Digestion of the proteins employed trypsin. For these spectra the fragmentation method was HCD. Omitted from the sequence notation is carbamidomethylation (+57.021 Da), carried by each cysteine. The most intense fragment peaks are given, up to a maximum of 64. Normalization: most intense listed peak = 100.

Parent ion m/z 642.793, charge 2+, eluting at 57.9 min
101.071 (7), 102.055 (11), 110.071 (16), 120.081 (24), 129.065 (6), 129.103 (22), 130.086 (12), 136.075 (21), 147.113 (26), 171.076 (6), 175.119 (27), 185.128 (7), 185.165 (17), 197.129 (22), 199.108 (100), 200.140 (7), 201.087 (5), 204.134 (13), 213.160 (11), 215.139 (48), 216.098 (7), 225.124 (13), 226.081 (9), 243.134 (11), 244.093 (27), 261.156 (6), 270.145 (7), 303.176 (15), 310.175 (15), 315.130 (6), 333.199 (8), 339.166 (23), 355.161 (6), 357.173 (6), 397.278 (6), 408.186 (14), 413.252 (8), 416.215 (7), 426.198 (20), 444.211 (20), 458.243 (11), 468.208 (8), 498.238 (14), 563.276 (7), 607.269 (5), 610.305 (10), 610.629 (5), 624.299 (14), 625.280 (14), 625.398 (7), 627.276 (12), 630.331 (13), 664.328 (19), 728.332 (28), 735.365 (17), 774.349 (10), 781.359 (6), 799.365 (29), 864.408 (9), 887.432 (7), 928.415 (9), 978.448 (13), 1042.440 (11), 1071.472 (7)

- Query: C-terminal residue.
  It is lysine (K).

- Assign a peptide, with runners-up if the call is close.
  #1 ELNEATEM(ox)FGK [secure, 99%]

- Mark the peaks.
  102.055 -> a1 | 120.081 -> immonium F | 129.103 -> y1-H2O | 130.086 -> y1-NH3 | 147.113 -> y1 | 204.134 -> y2 | 215.139 -> a2 | 225.124 -> b2-H2O | 243.134 -> b2 | 315.130 -> internal NEA | 339.166 -> b3-H2O | 357.173 -> b3 | 468.208 -> b4-H2O | 498.238 -> y4 | 627.276 -> y5 | 664.328 -> y6-CH4SO | 728.332 -> y6 | 735.365 -> y7-CH4SO | 781.359 -> y7-H2O | 799.365 -> y7 | 864.408 -> y8-CH4SO | 928.415 -> y8 | 978.448 -> y9-CH4SO | 1042.440 -> y9

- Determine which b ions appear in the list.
  b2 and b3.

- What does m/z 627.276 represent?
  The ion y5 accounts for m/z 627.276: the last 5 residues (EMFGK), charge 1+.

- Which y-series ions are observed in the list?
  y1, y2, y4, y5, y6, y7, y8 and y9.

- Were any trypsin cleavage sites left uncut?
  Missed cleavages: none.